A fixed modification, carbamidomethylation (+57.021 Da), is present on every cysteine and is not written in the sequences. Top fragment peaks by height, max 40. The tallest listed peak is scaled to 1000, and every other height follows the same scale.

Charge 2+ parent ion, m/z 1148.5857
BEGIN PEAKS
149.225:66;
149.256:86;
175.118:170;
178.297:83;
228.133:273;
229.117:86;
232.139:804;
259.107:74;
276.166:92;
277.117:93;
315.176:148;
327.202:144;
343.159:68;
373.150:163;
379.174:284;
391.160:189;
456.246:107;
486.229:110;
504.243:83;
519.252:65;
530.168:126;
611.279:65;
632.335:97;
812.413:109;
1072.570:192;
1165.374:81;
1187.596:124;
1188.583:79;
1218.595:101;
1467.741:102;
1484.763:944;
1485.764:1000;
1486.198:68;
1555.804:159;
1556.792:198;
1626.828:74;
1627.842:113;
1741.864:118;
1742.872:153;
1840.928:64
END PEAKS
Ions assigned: 175.118: y1, 276.166: y2, 519.252: y4, 632.335: y5, 1484.763: y13, 1555.804: y14, 1626.828: y15, 1741.864: y16, 1840.928: y17, 228.133: b2, 327.202: b3, 456.246: b4, 812.413: b8, 1467.741: y13-NH3, 343.159: internal NVE, 1485.764: y13 iso1, 1627.842: y15 iso1, 1742.872: y16 iso1
Candidate: LNVEVDAAP(+15.99)AVDLNQVLNETR
Confidence: 65%
Alternative assignments: none

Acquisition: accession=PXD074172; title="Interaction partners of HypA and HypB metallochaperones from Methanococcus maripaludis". Organism: Methanococcus maripaludis. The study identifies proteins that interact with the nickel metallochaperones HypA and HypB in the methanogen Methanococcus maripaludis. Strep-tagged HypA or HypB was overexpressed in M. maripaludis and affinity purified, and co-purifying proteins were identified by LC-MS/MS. The digesting enzyme was trypsin. Measurements were performed with Orbitrap Fusion Lumos as the instrument.